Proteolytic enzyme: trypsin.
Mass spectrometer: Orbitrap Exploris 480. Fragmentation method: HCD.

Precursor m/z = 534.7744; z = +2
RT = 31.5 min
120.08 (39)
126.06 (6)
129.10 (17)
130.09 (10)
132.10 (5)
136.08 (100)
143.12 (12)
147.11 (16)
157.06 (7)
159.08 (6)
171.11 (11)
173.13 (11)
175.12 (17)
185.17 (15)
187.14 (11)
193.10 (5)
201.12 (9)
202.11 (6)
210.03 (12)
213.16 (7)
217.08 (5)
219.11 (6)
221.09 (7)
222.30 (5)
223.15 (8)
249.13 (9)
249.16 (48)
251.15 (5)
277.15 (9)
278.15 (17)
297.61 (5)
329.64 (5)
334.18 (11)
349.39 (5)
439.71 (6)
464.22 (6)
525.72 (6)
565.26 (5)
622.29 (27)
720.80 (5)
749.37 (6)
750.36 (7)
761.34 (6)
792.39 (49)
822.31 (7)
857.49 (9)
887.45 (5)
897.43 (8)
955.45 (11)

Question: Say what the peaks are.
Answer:
147.11,y1+ +K
278.15,y2+ +M
464.22,y4+ +AD
622.29,y6+ +GT
792.39,y8+ +GL
955.45,y9+ +Y
277.15,b2+ +LY
334.18,b3+ +G
129.10,y1-H2O+
130.09,y1-NH3+
249.16,a2+
143.12,int GL-CO
159.08,int GT
171.11,int GL
193.10,int YG-CO
221.09,int YG
136.08,imm(Y)

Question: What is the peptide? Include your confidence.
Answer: LYGLGTADMK [99%]